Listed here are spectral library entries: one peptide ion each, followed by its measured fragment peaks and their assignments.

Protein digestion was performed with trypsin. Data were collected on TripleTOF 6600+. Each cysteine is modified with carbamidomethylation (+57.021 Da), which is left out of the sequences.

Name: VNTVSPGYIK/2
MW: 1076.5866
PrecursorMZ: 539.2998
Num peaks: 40
129.097 12
173.128 12
214.117 53 b2
281.051 18
282.054 35
283.049 49
301.060 12
302.067 12
315.165 35 b3
480.762 24 y9-18^2
506.107 65
517.260 18
529.307 24
530.293 59 precursor-18^2
530.784 71 precursor-17^2
577.338 30 y5
634.305 12
664.367 48 y6
718.370 18
721.392 24
722.387 24
741.389 12
762.322 12
763.434 41 y7
778.325 12
778.374 6
864.482 100 y8
880.427 12
913.492 5
931.490 12 b9
943.489 5
947.499 12
961.513 24
972.419 5
978.526 24 y9
990.376 5
990.531 5
997.492 5
1038.405 5
1225.665 5
Estimated confidence: 99%

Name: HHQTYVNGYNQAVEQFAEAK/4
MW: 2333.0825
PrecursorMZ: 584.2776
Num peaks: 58
120.055 10
120.080 10 F immonium
121.088 20
136.076 86 Y immonium
172.078 10
172.104 10
186.094 10
186.119 10
275.126 20 b2
276.158 20
334.162 20
358.169 20
369.689 20
390.183 20
405.179 20 int EQF
418.236 20 y4
469.721 9
470.773 20
504.231 20 b4
527.748 33
565.290 50 y5
586.228 20
608.763 20
631.245 30
655.318 60
657.302 51
667.291 50 b5
671.805 40 b11^2
676.328 30 y6-17
698.812 20 b12-17^2
707.319 40 b12^2
766.381 40
771.029 10
771.083 10
804.384 60 y7-18
818.376 20
822.390 100 y7
823.407 20
842.418 10
905.393 10
905.452 10
921.471 51 y8
933.388 30
937.432 42 b8
992.507 40 y9
1004.442 9
1047.436 9
1055.525 9
1056.438 9
1078.364 9
1100.482 10 b9
1100.533 10
1121.585 20
1210.518 9
1229.539 9
1358.695 9
1379.619 9
1396.603 9 b12-17
Estimated confidence: 99%

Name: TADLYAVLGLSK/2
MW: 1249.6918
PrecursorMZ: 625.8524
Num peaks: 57
110.072 8
129.105 15
145.095 27 a2
147.109 8
159.090 12
173.090 12 b2
185.129 4
185.156 4
216.139 8
226.119 8
233.171 8
261.162 8
288.118 72 b3
289.125 8
300.149 12
373.208 39 a4
384.193 4
384.223 4
401.202 12 b4
404.250 27 y4
502.229 8
517.329 27 y5
547.253 8
564.272 8 b5
565.279 12
616.404 39 y6
633.328 8
649.333 8
656.356 8
687.448 59 y7
688.438 8
688.488 8
711.353 8
738.358 8
740.820 8
746.414 12
786.400 8
817.493 8
850.506 85 y8
894.461 4
894.508 4
923.504 8
928.432 8
963.593 23 y9
973.574 12
981.552 8
1017.535 4
1017.598 12
1046.417 4
1046.467 4
1078.613 100 y10
1079.590 8
1079.652 15
1149.654 8 y11
1262.643 3
1305.499 3
1382.465 4
Estimated confidence: 99%